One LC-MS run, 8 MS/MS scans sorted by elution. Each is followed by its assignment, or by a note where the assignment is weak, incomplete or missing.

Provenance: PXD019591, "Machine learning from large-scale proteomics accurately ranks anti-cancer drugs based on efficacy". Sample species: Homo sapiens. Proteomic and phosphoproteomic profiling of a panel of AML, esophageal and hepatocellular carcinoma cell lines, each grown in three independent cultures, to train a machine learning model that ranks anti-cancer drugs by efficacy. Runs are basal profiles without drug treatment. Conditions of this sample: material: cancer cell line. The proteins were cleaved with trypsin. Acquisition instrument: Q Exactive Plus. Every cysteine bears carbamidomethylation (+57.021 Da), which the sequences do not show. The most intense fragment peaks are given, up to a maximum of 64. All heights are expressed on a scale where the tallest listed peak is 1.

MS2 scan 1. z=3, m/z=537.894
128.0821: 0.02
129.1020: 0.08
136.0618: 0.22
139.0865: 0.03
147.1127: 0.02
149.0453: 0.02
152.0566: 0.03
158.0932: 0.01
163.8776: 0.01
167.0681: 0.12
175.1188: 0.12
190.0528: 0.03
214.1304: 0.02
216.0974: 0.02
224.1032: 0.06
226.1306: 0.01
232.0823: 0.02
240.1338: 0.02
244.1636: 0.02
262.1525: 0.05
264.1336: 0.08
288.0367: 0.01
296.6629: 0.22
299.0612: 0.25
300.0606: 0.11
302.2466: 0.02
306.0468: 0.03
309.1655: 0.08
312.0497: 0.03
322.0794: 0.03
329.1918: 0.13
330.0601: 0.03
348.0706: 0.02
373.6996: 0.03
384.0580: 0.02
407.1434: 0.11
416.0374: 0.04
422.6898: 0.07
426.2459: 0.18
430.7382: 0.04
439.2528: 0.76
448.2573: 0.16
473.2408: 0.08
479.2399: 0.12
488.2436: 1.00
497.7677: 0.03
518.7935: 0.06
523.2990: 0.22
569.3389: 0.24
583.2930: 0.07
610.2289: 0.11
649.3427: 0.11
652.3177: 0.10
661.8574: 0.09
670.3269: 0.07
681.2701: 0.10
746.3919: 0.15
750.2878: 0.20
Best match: RGS[Phospho]SAAASPGS[Phospho]PPPGR
ID confidence: 50%
Other possibilities: RGSS[Phospho]AAASPGS[Phospho]PPPGR (prob. 45%)
Peak identities, assuming the first: y1-NH3 = 158.0932 | y1 = 175.1188 | b2 = 214.1304 | y5++ = 262.1525 | y6-H3PO4++ = 296.6629 | int(PGS[Phospho]) = 322.0794 | y3 = 329.1918 | y8-H3PO4++ = 373.6996 | y8++ = 422.6898 | y4 = 426.2459 | y5 = 523.2990 | b7-H3PO4 = 583.2930 | b6 = 610.2289 | y7-H3PO4 = 649.3427 | b8-H3PO4 = 670.3269 | b7 = 681.2701 | y8-H3PO4 = 746.3919 | b8-H2O = 750.2878

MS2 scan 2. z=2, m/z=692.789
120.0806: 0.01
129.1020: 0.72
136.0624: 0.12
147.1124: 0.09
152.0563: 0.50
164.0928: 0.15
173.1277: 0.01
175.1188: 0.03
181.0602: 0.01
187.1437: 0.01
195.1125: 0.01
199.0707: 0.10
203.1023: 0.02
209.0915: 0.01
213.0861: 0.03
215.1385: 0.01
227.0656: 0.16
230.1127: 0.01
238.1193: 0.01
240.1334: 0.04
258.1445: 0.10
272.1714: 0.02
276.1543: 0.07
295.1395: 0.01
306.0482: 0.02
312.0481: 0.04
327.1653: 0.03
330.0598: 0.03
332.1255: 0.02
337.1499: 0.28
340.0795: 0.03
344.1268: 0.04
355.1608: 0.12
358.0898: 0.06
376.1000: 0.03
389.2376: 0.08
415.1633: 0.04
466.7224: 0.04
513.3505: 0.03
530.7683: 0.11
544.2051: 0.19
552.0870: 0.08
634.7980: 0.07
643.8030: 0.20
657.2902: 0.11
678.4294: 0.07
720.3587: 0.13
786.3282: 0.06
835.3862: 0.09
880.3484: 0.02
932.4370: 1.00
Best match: [Acetyl]-S[Phospho]DKPDMAEIEK
ID confidence: 99%
Peak identities: y1-H2O = 129.1020 | y1 = 147.1124 | int(PD) = 213.0861 | b2-H3PO4 = 227.0656 | y2-H2O = 258.1445 | y2 = 276.1543 | int(MAE) = 332.1255 | int(PDM) = 344.1268 | b3-H3PO4 = 355.1608 | y3 = 389.2376 | int(PDMA) = 415.1633 | y8++ = 466.7224 | y9++ = 530.7683 | int(PDMAE) = 544.2051 | precursor-H3PO4++ = 643.8030 | int(PDMAEI) = 657.2902 | y6 = 720.3587 | y7 = 835.3862 | y8 = 932.4370

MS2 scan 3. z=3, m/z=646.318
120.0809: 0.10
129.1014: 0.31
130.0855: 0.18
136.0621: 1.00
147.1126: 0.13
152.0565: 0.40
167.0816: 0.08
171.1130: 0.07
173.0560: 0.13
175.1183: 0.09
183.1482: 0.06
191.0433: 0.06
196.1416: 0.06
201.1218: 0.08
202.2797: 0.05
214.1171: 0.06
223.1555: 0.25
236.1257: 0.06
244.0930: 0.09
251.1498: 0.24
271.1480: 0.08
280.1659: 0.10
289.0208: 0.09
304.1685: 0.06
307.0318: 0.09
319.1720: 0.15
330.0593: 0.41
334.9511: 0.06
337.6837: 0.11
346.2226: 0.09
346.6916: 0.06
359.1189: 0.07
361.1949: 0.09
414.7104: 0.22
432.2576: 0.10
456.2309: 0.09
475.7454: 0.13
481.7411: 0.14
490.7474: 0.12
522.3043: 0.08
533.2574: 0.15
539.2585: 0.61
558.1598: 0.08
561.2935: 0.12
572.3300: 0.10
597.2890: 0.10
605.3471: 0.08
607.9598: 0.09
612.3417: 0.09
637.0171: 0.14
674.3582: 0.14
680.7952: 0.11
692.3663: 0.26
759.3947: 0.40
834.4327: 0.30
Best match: HIISATSLSTS[Phospho]PTELGSR
ID confidence: 45%
Other possibilities: HIISATS[Phospho]LSTSPTELGSR (prob. 15%); HIISATSLS[Phospho]TSPTELGSR (prob. 10%); HIISAT[Phospho]SLSTSPTELGSR (prob. 10%)
Peak identities, assuming the first: y1 = 175.1183 | a2 = 223.1555 | b2 = 251.1498 | y3 = 319.1720 | b3-H2O = 346.2226 | b7-H2O++ = 346.6916 | y8-H3PO4++ = 414.7104 | y4 = 432.2576 | b5 = 522.3043 | y5 = 561.2935 | b6-H2O = 605.3471 | b7-H2O = 692.3663 | y7 = 759.3947

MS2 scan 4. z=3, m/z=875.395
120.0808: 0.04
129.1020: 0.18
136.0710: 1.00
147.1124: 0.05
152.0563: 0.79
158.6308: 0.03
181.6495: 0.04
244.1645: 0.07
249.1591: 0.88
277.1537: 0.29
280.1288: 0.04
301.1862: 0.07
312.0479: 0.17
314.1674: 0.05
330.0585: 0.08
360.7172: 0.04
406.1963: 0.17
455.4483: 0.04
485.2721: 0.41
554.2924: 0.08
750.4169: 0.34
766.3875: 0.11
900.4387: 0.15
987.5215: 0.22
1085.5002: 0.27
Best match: YLEASYGLGQGSSKPAS[Phospho]PVS[Phospho]PSGPK
ID confidence: 85%
Peak identities: y1-H2O = 129.1020 | y1 = 147.1124 | y2 = 244.1645 | a2 = 249.1591 | b2 = 277.1537 | y3 = 301.1862 | int(LEA) = 314.1674 | b3 = 406.1963 | y5 = 485.2721 | y6-H3PO4 = 554.2924 | y8-H3PO4 = 750.4169 | y19-H3PO4++ = 900.4387 | y11-H3PO4 = 1085.5002

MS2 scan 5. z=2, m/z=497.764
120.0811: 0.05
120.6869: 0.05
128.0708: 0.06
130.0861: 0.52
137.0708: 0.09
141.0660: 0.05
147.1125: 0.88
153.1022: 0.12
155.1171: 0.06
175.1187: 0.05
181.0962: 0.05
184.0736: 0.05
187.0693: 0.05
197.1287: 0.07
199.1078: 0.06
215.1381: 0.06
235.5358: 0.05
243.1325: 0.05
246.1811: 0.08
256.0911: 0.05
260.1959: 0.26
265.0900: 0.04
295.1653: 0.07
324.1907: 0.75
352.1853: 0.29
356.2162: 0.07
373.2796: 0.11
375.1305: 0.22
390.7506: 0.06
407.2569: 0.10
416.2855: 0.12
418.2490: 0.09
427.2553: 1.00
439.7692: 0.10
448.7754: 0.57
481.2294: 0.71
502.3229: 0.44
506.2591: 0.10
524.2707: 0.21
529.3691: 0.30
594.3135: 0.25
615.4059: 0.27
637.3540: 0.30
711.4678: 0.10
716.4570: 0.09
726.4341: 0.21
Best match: T[Phospho]PTLEILK
ID confidence: 99%
Peak identities: y1-NH3 = 130.0861 | y1 = 147.1125 | b2-H3PO4 = 181.0962 | int(TL-H2O) = 197.1287 | int(PT) = 199.1078 | int(TL) = 215.1381 | int(LE) = 243.1325 | y2 = 260.1959 | int(LEI) = 356.2162 | y3 = 373.2796 | y7++ = 407.2569 | precursor-H3PO4++ = 448.7754 | y4 = 502.3229 | b5-H3PO4 = 524.2707 | y5 = 615.4059 | b6-H3PO4 = 637.3540 | y6 = 716.4570

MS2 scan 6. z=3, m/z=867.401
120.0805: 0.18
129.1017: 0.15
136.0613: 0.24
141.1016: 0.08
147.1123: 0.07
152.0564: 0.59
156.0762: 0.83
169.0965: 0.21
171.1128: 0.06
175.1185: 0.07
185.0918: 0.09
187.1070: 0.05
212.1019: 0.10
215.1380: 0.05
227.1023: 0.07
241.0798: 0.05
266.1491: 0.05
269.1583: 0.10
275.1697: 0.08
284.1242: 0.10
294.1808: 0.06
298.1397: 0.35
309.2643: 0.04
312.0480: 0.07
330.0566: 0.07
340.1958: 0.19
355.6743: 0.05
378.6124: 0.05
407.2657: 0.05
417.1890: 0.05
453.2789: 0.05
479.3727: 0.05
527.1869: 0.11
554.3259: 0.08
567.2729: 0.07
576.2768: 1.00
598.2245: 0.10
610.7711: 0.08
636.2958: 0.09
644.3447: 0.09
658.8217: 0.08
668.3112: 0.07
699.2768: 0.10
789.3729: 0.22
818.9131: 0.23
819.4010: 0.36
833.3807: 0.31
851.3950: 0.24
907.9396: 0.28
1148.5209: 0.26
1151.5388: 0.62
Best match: ATEPPPSQEGASPAEPSVY[Phospho]ATLAIH
ID confidence: 80%
Other possibilities: ATEPPPSQEGASPAEPS[Phospho]VYATLAIH (prob. 10%)
Peak identities, assuming the first: y1 = 156.0762 | y2 = 269.1583 | b3-H2O = 284.1242 | int(PAE) = 298.1397 | y3 = 340.1958 | y4 = 453.2789 | int(PSVY[Phospho]) = 527.1869 | y5 = 554.3259 | y10-H2O++ = 567.2729 | y10++ = 576.2768 | int(PSVY[Phospho]A) = 598.2245 | int(PPPSQE) = 636.2958 | y10 = 1151.5388

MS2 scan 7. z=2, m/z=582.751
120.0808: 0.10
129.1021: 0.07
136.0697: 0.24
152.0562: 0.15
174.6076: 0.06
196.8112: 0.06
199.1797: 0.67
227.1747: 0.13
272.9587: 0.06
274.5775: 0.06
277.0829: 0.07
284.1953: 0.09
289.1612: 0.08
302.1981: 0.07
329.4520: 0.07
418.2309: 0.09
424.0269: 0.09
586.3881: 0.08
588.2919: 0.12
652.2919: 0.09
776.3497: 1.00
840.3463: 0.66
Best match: LLGMS[Phospho]FM[Oxidation]NR
ID confidence: 90%
Other possibilities: LLGM[Oxidation]S[Phospho]FMNR (prob. 5%)
Peak identities, assuming the first: imm F = 120.0808 | a2 = 199.1797 | b2 = 227.1747 | b3 = 284.1953 | y2 = 289.1612 | y5-H3PO4 = 652.2919 | y7-H3PO4 = 840.3463

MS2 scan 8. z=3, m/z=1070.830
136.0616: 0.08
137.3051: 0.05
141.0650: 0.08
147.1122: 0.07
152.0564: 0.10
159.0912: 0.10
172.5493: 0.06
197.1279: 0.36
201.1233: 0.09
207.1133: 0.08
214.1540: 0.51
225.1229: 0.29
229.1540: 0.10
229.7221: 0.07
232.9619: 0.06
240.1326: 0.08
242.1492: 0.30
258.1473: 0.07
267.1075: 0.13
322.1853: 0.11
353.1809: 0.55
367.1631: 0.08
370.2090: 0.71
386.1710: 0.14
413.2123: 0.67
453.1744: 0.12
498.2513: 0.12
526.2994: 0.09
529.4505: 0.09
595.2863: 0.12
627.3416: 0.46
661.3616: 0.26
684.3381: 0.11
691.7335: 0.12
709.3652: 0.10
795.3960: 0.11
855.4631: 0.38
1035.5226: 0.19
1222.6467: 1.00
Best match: QLQPAS[Phospho]ELWSSDGAAGLVGS[Phospho]LQEVTIHEK
ID confidence: 35%
Other possibilities: QLQPASELWSS[Phospho]DGAAGLVGS[Phospho]LQEVTIHEK (prob. 25%); QLQPASELWS[Phospho]SDGAAGLVGS[Phospho]LQEVTIHEK (prob. 25%)
Peak identities, assuming the first: y1 = 147.1122 | imm W = 159.0912 | int(VT) = 201.1233 | y3++ = 207.1133 | a2 = 214.1540 | b2-NH3 = 225.1229 | b2 = 242.1492 | y2-H2O = 258.1473 | int(HE) = 267.1075 | b3-NH3 = 353.1809 | b3 = 370.2090 | y3 = 413.2123 | y4 = 526.2994 | y5 = 627.3416 | y12-H3PO4++ = 661.3616 | y14++ = 795.3960 | y7 = 855.4631 | b9-H3PO4 = 1035.5226 | y11-H3PO4 = 1222.6467